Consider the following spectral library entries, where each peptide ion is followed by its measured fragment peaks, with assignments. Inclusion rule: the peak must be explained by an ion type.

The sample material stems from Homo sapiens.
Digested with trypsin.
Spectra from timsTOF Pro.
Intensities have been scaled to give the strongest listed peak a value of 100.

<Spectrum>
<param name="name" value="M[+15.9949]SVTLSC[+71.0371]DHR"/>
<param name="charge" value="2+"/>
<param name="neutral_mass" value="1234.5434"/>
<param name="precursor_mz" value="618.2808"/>
<data>
<ion mz="235.074" intensity="5" label="b2"/>
<ion mz="270.145" intensity="11" label="b3-CH4SO"/>
<ion mz="312.179" intensity="36" label="y2"/>
<ion mz="334.144" intensity="14" label="b3"/>
<ion mz="417.180" intensity="11" label="b4-H2O"/>
<ion mz="451.715" intensity="9" label="y7++"/>
<ion mz="535.754" intensity="6" label="y9-H2O++"/>
<ion mz="586.280" intensity="37" label="parent-CH4SO++"/>
<ion mz="601.250" intensity="15" label="y4"/>
<ion mz="688.283" intensity="74" label="y5"/>
<ion mz="801.367" intensity="57" label="y6"/>
<ion mz="902.411" intensity="100" label="y7"/>
<ion mz="1001.472" intensity="8" label="y8"/>
<ion mz="1088.513" intensity="13" label="y9"/>
</data>
</Spectrum>
Confidence in the match: 99%

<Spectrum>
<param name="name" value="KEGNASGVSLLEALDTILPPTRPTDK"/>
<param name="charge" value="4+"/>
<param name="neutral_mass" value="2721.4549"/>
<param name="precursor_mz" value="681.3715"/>
<data>
<ion mz="330.167" intensity="7" label="internal-LDT"/>
<ion mz="406.702" intensity="7" label="b9-H2O++"/>
<ion mz="429.201" intensity="6" label="b4"/>
<ion mz="443.252" intensity="6" label="internal-SLLE"/>
<ion mz="456.254" intensity="31" label="y8++"/>
<ion mz="472.243" intensity="8" label="b10++"/>
<ion mz="599.316" intensity="5" label="y5-NH3"/>
<ion mz="644.299" intensity="16" label="b7"/>
<ion mz="677.370" intensity="9" label="y12++"/>
<ion mz="733.914" intensity="4" label="y13++"/>
<ion mz="743.367" intensity="24" label="b8"/>
<ion mz="769.435" intensity="10" label="y14++"/>
<ion mz="812.389" intensity="19" label="b9-H2O"/>
<ion mz="814.438" intensity="19" label="y7"/>
<ion mz="825.431" intensity="6" label="y15-NH3++"/>
<ion mz="830.397" intensity="20" label="b9"/>
<ion mz="833.958" intensity="4" label="y15++"/>
<ion mz="890.507" intensity="9" label="y16++"/>
<ion mz="893.481" intensity="5" label="y8-H2O"/>
<ion mz="911.495" intensity="100" label="y8"/>
<ion mz="925.477" intensity="9" label="b10-H2O"/>
<ion mz="943.484" intensity="33" label="b10"/>
<ion mz="1024.580" intensity="14" label="y9"/>
<ion mz="1137.658" intensity="6" label="y10"/>
</data>
</Spectrum>
Confidence in the match: 99%